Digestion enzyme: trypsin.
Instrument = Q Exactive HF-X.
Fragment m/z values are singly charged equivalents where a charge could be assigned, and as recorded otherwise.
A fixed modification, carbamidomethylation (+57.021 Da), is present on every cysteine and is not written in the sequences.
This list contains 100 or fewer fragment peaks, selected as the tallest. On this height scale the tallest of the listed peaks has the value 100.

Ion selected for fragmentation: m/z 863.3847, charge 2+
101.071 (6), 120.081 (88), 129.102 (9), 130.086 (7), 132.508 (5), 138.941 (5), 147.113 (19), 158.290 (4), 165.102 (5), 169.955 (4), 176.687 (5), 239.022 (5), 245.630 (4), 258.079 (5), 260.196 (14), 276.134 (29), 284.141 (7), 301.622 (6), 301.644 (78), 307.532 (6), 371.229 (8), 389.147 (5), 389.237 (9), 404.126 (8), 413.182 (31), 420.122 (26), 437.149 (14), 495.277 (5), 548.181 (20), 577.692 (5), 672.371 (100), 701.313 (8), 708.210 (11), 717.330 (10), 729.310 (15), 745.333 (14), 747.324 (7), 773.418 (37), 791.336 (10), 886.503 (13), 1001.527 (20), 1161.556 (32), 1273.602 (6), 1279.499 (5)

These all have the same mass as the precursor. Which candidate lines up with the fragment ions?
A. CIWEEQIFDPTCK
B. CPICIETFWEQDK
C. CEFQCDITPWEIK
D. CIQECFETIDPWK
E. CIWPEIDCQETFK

C.

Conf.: very strong, 99%
Peak labels: [(147.113, "y1"), (260.196, "y2"), (389.237, "y3"), (672.371, "y5"), (773.418, "y6"), (886.503, "y7"), (1001.527, "y8"), (1161.556, "y9"), (437.149, "b3"), (129.102, "y1-H2O"), (130.086, "y1-NH3"), (371.229, "y3-H2O"), (548.181, "b4-NH3"), (708.210, "b5-NH3"), (276.134, "int(FQ)"), (284.141, "int(PW)"), (389.147, "int(CDI)"), (404.126, "int(QCD)"), (413.182, "int(PWE)"), (101.071, "immonium Q"), (120.081, "immonium F")]